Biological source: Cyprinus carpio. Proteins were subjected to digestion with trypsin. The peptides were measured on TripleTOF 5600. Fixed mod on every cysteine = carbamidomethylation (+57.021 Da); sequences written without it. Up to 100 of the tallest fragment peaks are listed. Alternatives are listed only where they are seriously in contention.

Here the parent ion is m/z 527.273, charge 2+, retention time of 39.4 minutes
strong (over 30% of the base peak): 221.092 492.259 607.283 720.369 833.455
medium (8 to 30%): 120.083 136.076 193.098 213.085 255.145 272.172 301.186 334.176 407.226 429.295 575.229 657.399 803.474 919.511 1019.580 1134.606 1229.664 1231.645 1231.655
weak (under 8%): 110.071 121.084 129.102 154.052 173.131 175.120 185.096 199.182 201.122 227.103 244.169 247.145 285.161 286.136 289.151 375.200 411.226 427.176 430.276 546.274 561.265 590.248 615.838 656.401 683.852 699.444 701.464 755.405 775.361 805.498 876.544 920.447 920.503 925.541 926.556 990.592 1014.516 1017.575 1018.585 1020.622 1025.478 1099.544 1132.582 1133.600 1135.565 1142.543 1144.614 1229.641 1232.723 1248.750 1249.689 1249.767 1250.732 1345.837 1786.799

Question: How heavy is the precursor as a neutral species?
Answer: 1052.531 Da, which is the difference m/z − 1.00728 multiplied by 2.

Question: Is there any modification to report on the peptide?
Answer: No, none to report.

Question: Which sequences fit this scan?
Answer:
#1 GYLIDGYPR - 99%

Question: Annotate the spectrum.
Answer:
720.369	y6
607.283	y5
492.259	y4
833.455	y7
221.092	b2
193.098	a2
255.145	y2-NH3
334.176	b3
136.076	imm(Y)
272.172	y2
590.248	y5-NH3
175.120	y1

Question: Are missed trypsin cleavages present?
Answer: Zero missed sites.